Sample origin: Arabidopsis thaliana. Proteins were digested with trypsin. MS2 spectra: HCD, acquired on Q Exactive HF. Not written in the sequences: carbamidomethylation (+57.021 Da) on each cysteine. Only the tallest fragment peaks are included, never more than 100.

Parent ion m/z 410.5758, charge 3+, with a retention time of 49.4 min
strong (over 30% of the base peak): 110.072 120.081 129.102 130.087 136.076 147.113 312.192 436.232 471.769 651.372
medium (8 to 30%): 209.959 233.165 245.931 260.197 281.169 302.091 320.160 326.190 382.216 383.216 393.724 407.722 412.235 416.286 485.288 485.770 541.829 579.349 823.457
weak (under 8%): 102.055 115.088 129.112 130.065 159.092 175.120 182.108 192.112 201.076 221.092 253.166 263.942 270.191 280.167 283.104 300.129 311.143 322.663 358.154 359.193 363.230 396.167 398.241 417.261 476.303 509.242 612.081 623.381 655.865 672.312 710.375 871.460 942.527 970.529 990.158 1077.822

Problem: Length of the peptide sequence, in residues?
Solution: Number of residues: 10.

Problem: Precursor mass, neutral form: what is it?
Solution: Computed: 1228.706 Da. Method: (m/z − 1.00728) × 3.

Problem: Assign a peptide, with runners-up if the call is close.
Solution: FLRPHYGVLK
Confidence: near certain

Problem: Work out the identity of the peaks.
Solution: 110.072 = imm. H, 120.081 = imm. F, 129.102 = y1-H2O, 129.112 = imm. R, 130.087 = y1-NH3, 136.076 = imm. Y, 147.113 = y1, 221.092 = internal YG, 233.165 = a2, 260.197 = y2, 270.191 = internal LR, 320.160 = internal YGV, 326.190 = b5^2, 358.154 = internal HYG, 407.722 = b6^2, 416.286 = y4, 417.261 = b3, 436.232 = b7^2, 485.288 = y8^2, 485.770 = b8^2, 541.829 = y9^2, 579.349 = y5, 623.381 = a5, 651.372 = b5, 871.460 = b7, 942.527 = a8, 970.529 = b8

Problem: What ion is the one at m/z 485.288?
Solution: m/z 485.288: y8^2, the last 8 residues (RPHYGVLK), charge 2+.

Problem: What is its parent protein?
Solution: 26S proteasome non-ATPase regulatory subunit 2 homolog B (RPN1B, Q6XJG8), residues 92 to 101 (shared; other genes: 2).